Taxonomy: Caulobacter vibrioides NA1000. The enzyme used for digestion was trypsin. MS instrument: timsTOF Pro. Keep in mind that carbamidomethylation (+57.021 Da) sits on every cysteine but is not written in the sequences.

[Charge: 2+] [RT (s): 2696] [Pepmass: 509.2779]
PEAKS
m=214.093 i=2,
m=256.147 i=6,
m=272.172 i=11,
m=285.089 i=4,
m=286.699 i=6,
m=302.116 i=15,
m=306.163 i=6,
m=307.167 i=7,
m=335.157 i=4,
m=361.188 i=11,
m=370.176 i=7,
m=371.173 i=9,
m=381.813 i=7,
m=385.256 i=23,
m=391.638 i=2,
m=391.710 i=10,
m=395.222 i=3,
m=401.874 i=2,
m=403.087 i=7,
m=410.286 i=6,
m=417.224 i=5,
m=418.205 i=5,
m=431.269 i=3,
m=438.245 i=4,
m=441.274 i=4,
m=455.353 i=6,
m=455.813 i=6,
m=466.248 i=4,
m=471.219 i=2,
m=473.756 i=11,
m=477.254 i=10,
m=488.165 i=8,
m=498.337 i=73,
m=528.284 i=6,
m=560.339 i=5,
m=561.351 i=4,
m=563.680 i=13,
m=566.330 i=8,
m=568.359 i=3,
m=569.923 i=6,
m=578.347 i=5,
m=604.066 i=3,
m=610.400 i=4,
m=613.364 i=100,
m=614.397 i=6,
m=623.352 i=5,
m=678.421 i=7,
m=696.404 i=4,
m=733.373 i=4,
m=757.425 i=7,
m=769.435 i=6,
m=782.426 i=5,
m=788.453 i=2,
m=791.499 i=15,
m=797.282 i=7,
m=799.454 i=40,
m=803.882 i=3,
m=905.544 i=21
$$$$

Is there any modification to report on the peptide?
No, none.

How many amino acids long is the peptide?
8 residues.

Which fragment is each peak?
272.172 [y2] | 385.256 [y3] | 498.337 [y4] | 613.364 [y5] | 799.454 [y6] | 473.756 [y7^2] | 782.426 [y6-NH3] | 391.710 [y6-NH3^2] | 528.284 [int(WDLL)]

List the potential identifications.
AFWDLLPR 99%

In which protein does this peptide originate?
Cytidine deaminase (CCNA_03107, A0A0H3CBF2), residues 125 to 132.